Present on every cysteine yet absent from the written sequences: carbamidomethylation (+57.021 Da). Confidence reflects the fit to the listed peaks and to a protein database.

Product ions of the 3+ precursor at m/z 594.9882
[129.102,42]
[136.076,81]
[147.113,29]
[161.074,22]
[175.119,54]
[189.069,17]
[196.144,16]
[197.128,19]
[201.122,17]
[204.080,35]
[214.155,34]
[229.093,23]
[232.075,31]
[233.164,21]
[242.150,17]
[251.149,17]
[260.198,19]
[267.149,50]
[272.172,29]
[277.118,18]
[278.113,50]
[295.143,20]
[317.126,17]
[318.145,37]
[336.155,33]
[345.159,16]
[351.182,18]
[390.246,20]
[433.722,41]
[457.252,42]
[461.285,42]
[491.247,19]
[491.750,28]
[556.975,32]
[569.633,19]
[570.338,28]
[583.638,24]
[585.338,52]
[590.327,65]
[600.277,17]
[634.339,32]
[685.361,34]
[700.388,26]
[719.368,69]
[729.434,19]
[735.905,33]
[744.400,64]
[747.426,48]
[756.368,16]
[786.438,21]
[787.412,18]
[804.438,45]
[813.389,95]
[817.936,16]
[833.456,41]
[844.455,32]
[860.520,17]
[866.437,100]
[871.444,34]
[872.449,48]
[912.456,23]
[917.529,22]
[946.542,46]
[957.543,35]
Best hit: NPTAHLGLIFEEASKR [high, 99%]
Error: +0.2 ppm
Bonds covered: 12 of 15
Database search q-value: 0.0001
Species: Psylliodes chrysocephalus
Observed mass: 1781.943 Da
Peaks accounted for:
[129.102,42] unknown
[136.076,81] unknown
[147.113,29] unknown
[161.074,22] unknown
[175.119,54] y1
[189.069,17] unknown
[196.144,16] unknown
[197.128,19] unknown
[201.122,17] unknown
[204.080,35] unknown
[214.155,34] unknown
[229.093,23] unknown
[232.075,31] unknown
[233.164,21] unknown
[242.150,17] unknown
[251.149,17] unknown
[260.198,19] unknown
[267.149,50] unknown
[272.172,29] unknown
[277.118,18] unknown
[278.113,50] unknown
[295.143,20] b3-H2O
[317.126,17] unknown
[318.145,37] unknown
[336.155,33] unknown
[345.159,16] unknown
[351.182,18] y6-H2O^2+
[390.246,20] y3
[433.722,41] y7^2+
[457.252,42] unknown
[461.285,42] y4
[491.247,19] unknown
[491.750,28] unknown
[556.975,32] y15^3+
[569.633,19] unknown
[570.338,28] unknown
[583.638,24] unknown
[585.338,52] unknown
[590.327,65] y5
[600.277,17] unknown
[634.339,32] b6
[685.361,34] unknown
[700.388,26] y12^2+
[719.368,69] y6
[729.434,19] unknown
[735.905,33] y13^2+
[744.400,64] unknown
[747.426,48] unknown
[756.368,16] unknown
[786.438,21] y14^2+
[787.412,18] b8-NH3
[804.438,45] b8
[813.389,95] unknown
[817.936,16] unknown
[833.456,41] unknown
[844.455,32] unknown
[860.520,17] unknown
[866.437,100] y7
[871.444,34] unknown
[872.449,48] unknown
[912.456,23] unknown
[917.529,22] b9
[946.542,46] unknown
[957.543,35] unknown

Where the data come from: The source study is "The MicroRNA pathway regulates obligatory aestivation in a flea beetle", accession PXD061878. In terms of species, the sample is from Psylliodes chrysocephalus. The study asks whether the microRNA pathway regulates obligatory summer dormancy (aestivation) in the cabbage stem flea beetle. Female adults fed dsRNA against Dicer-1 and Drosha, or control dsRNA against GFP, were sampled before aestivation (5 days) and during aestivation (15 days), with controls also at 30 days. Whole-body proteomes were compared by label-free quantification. Sample details: material: whole body, adult females (pool of 4). The peptides come from proteins digested with trypsin. The peptide ions were fragmented by HCD; the mass spectrometer was Q Exactive.